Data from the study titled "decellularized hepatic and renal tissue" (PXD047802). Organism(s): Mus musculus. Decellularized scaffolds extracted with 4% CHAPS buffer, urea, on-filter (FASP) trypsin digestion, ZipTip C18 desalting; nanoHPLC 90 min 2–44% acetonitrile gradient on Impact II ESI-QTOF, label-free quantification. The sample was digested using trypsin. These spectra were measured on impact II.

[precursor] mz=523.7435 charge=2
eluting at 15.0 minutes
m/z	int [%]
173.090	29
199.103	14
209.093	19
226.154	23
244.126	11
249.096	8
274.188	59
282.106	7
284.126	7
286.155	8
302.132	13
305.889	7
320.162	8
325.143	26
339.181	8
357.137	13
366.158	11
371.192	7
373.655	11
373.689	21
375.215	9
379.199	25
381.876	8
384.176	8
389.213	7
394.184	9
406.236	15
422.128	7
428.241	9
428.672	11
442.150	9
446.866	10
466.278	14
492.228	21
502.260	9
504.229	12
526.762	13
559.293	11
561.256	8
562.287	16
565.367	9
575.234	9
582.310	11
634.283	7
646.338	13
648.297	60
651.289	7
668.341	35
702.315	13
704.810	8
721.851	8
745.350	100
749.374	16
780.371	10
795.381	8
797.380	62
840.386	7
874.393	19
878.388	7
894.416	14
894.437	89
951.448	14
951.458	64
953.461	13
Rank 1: TAEPSGDDVR (99%)
Elemental formula: C41H67N13O19; Precursor mass error: +4.6 ppm; Protein match: Collagen alpha-3(VI) chain (Col6a3, E9PWQ3); Residues: 1137-1146; Taxon: Mus musculus; Measured neutral mass: 1045.472 Da
Labelled peaks: b_2 173.090 | y_2 274.188 | b_3-H2O 284.126 | b_3 302.132 | y_3 389.213 | y_5 561.256 | y_6 648.297 | y_7 745.350 | y_8 874.393